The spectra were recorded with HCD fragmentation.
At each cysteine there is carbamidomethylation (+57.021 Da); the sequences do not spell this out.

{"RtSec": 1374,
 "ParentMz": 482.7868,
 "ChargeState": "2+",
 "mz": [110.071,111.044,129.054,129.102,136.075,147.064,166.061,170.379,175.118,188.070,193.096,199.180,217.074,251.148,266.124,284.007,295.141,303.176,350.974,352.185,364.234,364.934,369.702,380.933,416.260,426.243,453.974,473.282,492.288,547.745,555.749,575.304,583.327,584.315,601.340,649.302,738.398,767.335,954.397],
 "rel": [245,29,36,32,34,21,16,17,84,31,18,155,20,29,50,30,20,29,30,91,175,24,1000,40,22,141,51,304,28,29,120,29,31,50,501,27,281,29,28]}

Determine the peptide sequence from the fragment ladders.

Neutral mass 963.559 Da (precursor m/z 482.7868, 2+).

y series from the C-terminal end, starting value H2O + H+ (19.018):
y1 175.118: +156.100 = R
y2 303.176: +128.058 = Q
y3 416.260: +113.084 = L/I
y4 473.282: +57.022 = G
y5 601.340: +128.058 = Q
y6 738.398: +137.058 = H
Remainder from the last y ion to MH+: 226.17 = perhaps L/I + L/I

b series from the N-terminal end, starting value H+ (1.007):
b 364.234: +363.227 = an open gap
b 492.288: +128.054 = Q

These steps get as far as [226.17]HQGLQR, leaving the gaps open. L = Leu or Ile.

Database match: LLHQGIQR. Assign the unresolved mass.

226.17 = LL (calculated 226.168)
The whole peptide comes to 963.561 Da, against 963.559 measured.

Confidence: 99%
Matched peaks: 110.071 -> immonium H, 175.118 -> y1, 199.180 -> a2, 251.148 -> internal LH, 266.124 -> internal HQ, 303.176 -> y2, 364.234 -> b3, 369.702 -> y6 2+, 416.260 -> y3, 426.243 -> y7 2+, 473.282 -> y4, 492.288 -> b4, 584.315 -> y5-NH3, 601.340 -> y5, 738.398 -> y6